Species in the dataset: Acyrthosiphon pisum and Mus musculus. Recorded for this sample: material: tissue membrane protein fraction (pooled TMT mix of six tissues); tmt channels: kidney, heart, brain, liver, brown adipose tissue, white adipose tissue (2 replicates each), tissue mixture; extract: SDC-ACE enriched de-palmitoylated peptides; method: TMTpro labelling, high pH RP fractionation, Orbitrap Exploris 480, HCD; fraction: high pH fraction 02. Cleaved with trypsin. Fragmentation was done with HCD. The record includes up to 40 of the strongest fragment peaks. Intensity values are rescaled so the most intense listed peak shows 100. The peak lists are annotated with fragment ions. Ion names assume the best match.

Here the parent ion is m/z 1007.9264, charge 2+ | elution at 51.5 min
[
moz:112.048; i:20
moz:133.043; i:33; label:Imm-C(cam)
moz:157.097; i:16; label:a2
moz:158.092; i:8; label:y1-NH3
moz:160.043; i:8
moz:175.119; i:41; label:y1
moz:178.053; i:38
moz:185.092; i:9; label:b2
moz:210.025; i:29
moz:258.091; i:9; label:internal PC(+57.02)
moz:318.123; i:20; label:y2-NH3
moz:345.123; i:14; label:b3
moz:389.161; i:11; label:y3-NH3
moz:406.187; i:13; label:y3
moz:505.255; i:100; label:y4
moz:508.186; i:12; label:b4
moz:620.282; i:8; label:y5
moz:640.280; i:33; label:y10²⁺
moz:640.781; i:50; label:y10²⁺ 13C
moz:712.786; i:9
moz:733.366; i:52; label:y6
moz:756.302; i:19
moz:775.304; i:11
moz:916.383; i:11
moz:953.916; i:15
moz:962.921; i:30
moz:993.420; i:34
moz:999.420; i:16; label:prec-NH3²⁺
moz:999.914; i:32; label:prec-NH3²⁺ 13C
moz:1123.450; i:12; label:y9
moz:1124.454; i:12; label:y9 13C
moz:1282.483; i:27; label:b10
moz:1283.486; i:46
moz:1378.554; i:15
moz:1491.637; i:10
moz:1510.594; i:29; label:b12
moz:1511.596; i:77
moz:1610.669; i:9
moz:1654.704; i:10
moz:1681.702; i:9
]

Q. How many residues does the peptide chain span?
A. 16 residues in total.

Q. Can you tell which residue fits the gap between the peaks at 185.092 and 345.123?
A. Peak-to-peak difference 160.031; matches cysteine (C) with carbamidomethylation, residue mass 160.031.

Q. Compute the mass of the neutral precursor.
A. The expression (m/z − 1.00728) × 2 evaluates to 2013.838 Da.

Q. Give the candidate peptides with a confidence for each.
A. {"SPC(+57.02)YIDRDC(+57.02)DLDVAC(+57.02)R": "secure"}

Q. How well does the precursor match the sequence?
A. With a calculated m/z of 1007.9244, the error comes to +2.0 ppm.

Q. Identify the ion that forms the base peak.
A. Assignment for m/z 505.255: y4, i.e. the last 4 residues (VACR), charge 1+.